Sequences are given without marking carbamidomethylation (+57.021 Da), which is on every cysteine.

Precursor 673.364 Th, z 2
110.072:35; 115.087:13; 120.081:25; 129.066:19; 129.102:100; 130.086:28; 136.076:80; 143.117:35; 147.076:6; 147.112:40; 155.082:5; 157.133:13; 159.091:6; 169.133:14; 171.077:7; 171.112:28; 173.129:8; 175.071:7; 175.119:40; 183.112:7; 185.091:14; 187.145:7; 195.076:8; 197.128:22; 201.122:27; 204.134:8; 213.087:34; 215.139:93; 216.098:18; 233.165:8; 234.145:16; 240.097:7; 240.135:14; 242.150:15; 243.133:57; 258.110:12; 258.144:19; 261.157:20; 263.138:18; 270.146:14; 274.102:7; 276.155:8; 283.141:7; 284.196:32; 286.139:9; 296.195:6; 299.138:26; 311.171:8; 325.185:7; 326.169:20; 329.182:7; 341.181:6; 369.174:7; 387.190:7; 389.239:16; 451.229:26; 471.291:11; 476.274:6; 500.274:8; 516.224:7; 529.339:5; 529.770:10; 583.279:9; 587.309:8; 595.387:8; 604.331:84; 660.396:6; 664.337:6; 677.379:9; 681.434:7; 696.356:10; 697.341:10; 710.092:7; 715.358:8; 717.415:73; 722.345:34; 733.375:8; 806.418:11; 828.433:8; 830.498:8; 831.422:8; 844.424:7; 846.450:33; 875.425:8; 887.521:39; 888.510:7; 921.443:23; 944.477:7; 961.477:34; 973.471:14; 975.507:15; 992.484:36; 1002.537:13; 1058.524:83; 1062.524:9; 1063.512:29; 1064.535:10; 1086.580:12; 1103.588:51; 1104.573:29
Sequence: LETDGLISQIEK, probability 99%
PTMs: none; Formula: C58H100N14O22; Calculated mass: 1344.7137 Da; From protein: Rootletin isoform X1 (LOC552019, A0A7M7GMD2); Position in protein: 622-633; Order not shown by the fragments: L1-E2, S8-Q9
Fragment ions:
147.112 y1
276.155 y2
389.239 y3
604.331 y5
717.415 y6
830.498 y7
887.521 y8
1002.537 y9
1103.588 y10
243.133 b2
516.224 b5
129.102 y1-H2O
130.086 y1-NH3
258.144 y2-H2O
500.274 y4-NH3
587.309 y5-NH3
1086.580 y10-NH3
326.169 b3-H2O
215.139 a2
274.102 internal-TDG
284.196 internal-GLI
286.139 internal-DGL
311.171 internal-ISQ-H2O
329.182 internal-ISQ
387.190 internal-TDGL

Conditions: Sample from Apis mellifera. The digestion used trypsin. Measurements were performed with Q Exactive as the instrument.